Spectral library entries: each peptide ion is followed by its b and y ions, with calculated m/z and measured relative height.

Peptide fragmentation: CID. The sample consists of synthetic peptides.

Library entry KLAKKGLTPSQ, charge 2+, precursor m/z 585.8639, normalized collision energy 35
BEGIN PEAKS
(234.108,8.0) [y2]
(242.186,3.0) [b2]
(285.210,1.0) [b5(2+)]
(313.223,6.0) [b3]
(331.161,37.0) [y3]
(370.263,1.0) [b7(2+)]
(420.787,3.0) [b8(2+)]
(429.756,1.0) [y8(2+)]
(432.209,18.0) [y4]
(441.318,12.0) [b4]
(465.274,6.0) [y9(2+)]
(469.313,5.0) [b9(2+)]
(512.829,35.0) [b10(2+)]
(521.816,100.0) [y10(2+)]
(545.293,9.0) [y5]
(569.413,19.0) [b5]
(602.314,2.0) [y6]
(626.435,3.0) [b6]
(730.409,17.0) [y7]
(739.519,22.0) [b7]
(840.567,67.0) [b8]
(858.504,11.0) [y8]
(929.541,28.0) [y9]
(937.619,2.0) [b9]
(1024.651,14.0) [b10]
(1042.625,15.0) [y10]
END PEAKS

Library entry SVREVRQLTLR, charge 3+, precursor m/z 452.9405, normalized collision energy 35
BEGIN PEAKS
(175.119,7.0) [y1]
(187.108,2.0) [b2]
(288.203,2.0) [y2]
(343.209,7.0) [b3]
(364.214,7.0) [b6(2+)]
(389.251,7.0) [y3]
(393.751,2.0) [y6(2+)]
(428.243,3.0) [b7(2+)]
(443.285,100.0) [y7(2+)]
(472.251,23.0) [b4]
(484.785,2.0) [b8(2+)]
(502.335,5.0) [y4]
(507.806,7.0) [y8(2+)]
(535.309,7.0) [b9(2+)]
(571.320,3.0) [b5]
(585.857,1.0) [y9(2+)]
(591.851,8.0) [b10(2+)]
(630.393,7.0) [y5]
END PEAKS

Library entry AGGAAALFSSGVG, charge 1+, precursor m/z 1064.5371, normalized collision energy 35
BEGIN PEAKS
(512.283,2.0) [b7]
(553.262,2.0) [y6]
(659.351,8.0) [b8]
(666.346,3.0) [y7]
(737.383,2.0) [y8]
(746.383,5.0) [b9]
(833.415,6.0) [b10]
(890.437,11.0) [b11]
(936.479,2.0) [y11]
(989.505,100.0) [b12]
(993.500,2.0) [y12]
END PEAKS